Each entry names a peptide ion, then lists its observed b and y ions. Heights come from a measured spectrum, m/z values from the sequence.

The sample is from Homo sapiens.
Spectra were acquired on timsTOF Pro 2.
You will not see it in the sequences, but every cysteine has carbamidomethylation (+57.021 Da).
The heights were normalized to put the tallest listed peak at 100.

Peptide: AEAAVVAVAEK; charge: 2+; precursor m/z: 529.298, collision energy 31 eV
201.087, 36 = b2; 272.124, 48 = b3; 343.161, 42 = b4; 347.193, 17 = y3; 446.261, 35 = y4;
517.298, 63 = y5; 612.335, 55 = b7; 616.366, 56 = y6; 715.435, 89 = y7; 786.472, 32 = y8;
857.509, 100 = y9

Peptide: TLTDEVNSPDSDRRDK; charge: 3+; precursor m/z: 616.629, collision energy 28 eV
316.187, 33 = b3; 418.241, 19 = y3; 431.214, 24 = b4; 538.260, 20 = y9 2+; 560.256, 26 = b5;
595.281, 47 = y10 2+; 644.816, 36 = y11 2+; 709.337, 39 = y12 2+; 766.850, 17 = y13 2+; 776.401, 35 = y6;
817.374, 100 = y14 2+; 860.400, 6 = b8; 873.916, 16 = y15 2+

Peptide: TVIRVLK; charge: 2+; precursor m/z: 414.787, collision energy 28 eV
201.123, 7 = b2; 260.197, 6 = y2; 314.207, 3 = b3; 359.265, 8 = y3; 470.309, 16 = b4;
515.366, 21 = y4; 569.377, 11 = b5; 628.450, 100 = y5; 682.461, 27 = b6; 727.519, 16 = y6

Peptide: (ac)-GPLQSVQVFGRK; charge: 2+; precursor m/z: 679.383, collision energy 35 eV
303.214, 64 = y2; 507.304, 72 = y4; 606.372, 49 = y5; 624.335, 100 = b6; 734.431, 94 = y6;
833.499, 57 = y7; 920.531, 62 = y8; 1048.590, 50 = y9; 1161.674, 59 = y10

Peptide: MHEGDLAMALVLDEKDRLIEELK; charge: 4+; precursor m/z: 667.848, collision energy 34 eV
342.145, 79 = b6 2+; 398.149, 32 = b3; 443.183, 62 = b8 2+; 450.779, 46 = y7 2+; 478.702, 57 = b9 2+;
518.282, 72 = y4; 570.198, 43 = b5; 572.340, 62 = y9 2+; 683.282, 38 = b6; 694.375, 31 = y11 2+;
750.917, 37 = y12 2+; 754.319, 49 = b7; 800.451, 100 = y13 2+; 856.993, 39 = y14 2+; 884.916, 14 = b16 2+;
885.359, 43 = b8; 892.512, 51 = y15 2+; 900.551, 38 = y7; 956.396, 44 = b9; 958.032, 66 = y16 2+;
1019.508, 34 = b18 2+; 1050.093, 42 = y18 2+; 1069.480, 39 = b10; 1136.117, 56 = y20 2+